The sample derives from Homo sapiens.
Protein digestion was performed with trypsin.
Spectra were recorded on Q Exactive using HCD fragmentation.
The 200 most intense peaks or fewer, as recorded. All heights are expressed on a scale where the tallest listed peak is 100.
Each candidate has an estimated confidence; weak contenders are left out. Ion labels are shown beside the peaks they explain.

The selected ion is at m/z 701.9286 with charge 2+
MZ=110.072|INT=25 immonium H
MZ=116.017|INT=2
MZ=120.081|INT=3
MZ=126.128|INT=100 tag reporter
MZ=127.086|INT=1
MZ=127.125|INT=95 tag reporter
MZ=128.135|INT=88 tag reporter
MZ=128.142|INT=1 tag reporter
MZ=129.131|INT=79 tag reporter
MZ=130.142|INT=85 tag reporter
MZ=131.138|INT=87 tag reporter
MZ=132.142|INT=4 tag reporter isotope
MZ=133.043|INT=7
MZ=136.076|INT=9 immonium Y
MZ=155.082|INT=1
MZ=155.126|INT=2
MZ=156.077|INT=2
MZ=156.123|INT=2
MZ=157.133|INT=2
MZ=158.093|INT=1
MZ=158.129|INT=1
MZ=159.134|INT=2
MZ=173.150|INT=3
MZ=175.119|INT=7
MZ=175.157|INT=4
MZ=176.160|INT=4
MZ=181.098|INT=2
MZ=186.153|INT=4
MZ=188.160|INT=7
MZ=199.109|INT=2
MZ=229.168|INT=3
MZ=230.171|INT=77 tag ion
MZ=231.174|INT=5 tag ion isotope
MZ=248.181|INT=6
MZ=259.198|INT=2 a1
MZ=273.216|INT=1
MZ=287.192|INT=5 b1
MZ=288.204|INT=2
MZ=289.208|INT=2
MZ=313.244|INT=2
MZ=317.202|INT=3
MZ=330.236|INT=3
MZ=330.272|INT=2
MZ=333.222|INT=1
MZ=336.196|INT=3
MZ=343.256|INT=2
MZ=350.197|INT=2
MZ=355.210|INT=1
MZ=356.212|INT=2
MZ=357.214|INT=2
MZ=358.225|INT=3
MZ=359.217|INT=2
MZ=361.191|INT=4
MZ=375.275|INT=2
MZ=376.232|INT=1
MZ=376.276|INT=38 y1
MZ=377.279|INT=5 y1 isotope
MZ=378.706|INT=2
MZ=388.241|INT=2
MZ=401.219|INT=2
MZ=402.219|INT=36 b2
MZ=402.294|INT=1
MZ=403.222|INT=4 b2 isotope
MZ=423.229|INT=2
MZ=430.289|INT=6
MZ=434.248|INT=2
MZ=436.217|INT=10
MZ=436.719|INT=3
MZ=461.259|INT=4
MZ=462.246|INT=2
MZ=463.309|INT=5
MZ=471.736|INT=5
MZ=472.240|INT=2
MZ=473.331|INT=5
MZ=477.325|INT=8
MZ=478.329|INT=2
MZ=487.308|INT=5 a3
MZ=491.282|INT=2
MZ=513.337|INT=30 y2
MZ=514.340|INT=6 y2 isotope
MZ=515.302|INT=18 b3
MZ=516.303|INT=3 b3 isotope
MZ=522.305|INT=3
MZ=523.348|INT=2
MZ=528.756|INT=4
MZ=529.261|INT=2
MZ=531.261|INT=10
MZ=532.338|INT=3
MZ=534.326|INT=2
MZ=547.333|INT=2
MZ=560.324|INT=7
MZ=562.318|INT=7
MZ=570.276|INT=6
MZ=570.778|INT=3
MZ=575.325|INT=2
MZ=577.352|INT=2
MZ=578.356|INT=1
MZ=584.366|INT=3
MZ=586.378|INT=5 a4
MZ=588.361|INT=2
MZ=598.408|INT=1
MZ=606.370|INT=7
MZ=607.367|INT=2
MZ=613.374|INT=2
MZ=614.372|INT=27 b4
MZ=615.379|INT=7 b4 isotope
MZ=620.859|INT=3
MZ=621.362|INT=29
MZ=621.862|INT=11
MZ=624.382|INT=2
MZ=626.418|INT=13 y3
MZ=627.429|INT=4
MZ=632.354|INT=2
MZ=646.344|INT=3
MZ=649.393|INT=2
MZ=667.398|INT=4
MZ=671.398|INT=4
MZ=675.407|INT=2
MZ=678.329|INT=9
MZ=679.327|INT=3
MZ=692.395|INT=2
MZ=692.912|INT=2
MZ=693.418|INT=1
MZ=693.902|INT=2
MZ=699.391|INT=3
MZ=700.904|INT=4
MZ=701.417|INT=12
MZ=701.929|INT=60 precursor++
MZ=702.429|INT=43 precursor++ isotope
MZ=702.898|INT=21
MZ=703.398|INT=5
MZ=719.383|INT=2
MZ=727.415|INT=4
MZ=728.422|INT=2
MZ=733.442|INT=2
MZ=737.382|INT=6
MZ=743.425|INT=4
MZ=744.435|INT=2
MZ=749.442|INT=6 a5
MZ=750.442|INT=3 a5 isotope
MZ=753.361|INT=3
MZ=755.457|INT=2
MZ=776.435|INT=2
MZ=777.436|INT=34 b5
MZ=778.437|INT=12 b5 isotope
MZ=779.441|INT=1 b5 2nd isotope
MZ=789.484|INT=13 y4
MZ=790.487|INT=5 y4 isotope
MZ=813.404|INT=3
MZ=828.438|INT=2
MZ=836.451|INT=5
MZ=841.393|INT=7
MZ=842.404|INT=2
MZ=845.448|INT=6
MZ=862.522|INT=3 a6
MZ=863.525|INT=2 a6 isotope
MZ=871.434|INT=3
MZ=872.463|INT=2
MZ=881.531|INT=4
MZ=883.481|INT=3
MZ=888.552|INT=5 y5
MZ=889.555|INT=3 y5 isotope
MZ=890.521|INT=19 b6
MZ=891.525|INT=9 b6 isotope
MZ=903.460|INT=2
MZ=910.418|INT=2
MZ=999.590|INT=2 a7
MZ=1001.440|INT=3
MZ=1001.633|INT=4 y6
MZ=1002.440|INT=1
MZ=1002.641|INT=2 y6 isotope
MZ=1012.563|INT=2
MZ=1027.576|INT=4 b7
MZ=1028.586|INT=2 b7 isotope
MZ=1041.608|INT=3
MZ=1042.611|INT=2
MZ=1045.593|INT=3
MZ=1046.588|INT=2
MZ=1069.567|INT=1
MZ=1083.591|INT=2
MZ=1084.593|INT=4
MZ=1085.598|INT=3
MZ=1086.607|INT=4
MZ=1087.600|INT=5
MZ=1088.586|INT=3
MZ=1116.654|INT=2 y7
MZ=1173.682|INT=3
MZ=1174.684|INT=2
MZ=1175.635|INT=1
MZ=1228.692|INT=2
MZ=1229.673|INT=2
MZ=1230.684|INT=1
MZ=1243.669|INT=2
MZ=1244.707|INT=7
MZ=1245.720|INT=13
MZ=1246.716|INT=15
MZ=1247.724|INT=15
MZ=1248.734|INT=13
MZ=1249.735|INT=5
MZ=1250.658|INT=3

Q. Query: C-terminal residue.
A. Lysine (K)

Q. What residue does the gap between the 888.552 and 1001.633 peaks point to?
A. The peaks are 113.081 apart, matching leucine or isoleucine (L/I) with residue mass 113.084.

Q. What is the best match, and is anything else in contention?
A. {"(tmt)-GDIVYIHK(tmt)": "99%"}

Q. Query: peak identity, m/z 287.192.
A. m/z 287.192 is labelled b1, which refers to the first residue (G), charge 1+.

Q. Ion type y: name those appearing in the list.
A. y1, y2, y3, y4, y5, y6 and y7.